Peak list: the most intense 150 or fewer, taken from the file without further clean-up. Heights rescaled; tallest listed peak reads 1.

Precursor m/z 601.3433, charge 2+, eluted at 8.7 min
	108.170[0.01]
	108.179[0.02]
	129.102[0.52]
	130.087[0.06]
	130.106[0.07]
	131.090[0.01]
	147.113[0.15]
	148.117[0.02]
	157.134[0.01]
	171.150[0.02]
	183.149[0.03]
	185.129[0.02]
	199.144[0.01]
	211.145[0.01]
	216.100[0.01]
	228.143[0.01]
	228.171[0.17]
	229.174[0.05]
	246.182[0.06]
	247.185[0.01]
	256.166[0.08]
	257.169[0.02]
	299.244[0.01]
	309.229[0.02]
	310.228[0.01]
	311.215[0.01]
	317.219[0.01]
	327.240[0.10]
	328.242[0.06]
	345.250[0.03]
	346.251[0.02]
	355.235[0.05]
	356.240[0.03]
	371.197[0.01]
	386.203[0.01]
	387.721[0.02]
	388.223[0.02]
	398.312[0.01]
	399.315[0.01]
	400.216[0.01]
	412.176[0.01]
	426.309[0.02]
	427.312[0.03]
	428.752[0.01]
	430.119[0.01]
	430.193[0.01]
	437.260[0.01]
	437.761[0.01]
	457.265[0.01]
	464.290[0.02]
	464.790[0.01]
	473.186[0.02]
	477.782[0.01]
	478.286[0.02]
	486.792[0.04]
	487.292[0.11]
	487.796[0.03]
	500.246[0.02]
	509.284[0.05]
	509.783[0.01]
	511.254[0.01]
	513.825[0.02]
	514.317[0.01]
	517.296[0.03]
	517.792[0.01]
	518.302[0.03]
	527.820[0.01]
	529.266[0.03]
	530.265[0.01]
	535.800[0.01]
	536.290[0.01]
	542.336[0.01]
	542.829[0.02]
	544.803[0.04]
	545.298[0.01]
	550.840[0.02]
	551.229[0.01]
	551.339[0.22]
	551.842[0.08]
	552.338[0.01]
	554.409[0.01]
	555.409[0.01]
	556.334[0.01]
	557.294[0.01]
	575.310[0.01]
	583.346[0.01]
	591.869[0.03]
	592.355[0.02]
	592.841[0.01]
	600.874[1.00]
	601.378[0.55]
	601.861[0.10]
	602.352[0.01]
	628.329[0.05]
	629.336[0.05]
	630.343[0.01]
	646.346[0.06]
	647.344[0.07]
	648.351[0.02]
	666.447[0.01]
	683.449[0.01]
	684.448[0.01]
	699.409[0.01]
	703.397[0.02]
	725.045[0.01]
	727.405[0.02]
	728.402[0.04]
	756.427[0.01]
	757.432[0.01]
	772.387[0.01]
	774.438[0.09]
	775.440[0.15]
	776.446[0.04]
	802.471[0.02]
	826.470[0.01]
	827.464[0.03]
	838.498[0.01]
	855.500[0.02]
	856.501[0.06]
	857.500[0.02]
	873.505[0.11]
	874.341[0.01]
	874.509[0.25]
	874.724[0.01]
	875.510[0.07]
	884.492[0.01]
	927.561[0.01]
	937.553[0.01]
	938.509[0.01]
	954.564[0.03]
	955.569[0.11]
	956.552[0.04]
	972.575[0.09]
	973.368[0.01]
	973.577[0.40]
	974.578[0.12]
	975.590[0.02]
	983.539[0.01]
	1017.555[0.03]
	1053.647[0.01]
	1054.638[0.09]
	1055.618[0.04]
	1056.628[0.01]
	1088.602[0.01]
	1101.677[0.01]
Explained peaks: y1 at 147.113, y2 at 246.182, y3 at 317.219, y5 at 575.310, y6 at 703.397, y7 at 802.471, y9 at 1017.555, y9 2+ at 509.284, y10 at 1088.602, y10 2+ at 544.803, b2 at 185.129, b4 at 400.216, b7 at 756.427, y1-H2O at 129.102, y1-NH3 at 130.087, y5-H2O at 557.294, y10-H2O 2+ at 535.800, y10-NH3 2+ at 536.290, a2 at 157.134, y1-H2O isotope at 130.106, y1-NH3 isotope at 131.090, y1 isotope at 148.117, y2 isotope at 247.185, y9 2+ isotope at 509.783
Top candidate: IASQVKEEAVK 0.90
Precursor error: +0.5 ppm
Cleavages seen: 9 of 10
From protein: Methionine aminopeptidase (map, Q6LXA8)
Residues: 15-25
Protein's organism: Methanococcus maripaludis
Precursor neutral mass: 1200.672 Da
Probably co-isolated: VKVVKEGDVVK, charge 2, m/z 600.37; its peaks: b2 at 228.171, b3 at 327.240, y3 at 345.250, b4 at 426.309, y5 at 517.296, y6 at 646.346, b6 at 683.449, y7 at 774.438, b8 at 855.500, y8 at 873.505, b9 at 954.564, y9 at 972.575

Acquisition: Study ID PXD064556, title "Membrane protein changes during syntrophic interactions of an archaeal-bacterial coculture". The study covers Nitratidesulfovibrio vulgaris str. Hildenborough and Methanococcus maripaludis S2. Sample details: treatment: monoculture; material: whole cells; medium: CCMA medium, anaerobic, 37 °C; time: stationary phase. Enzyme used for proteolysis: trypsin. Instrument = Orbitrap Exploris 480; fragmentation = HCD.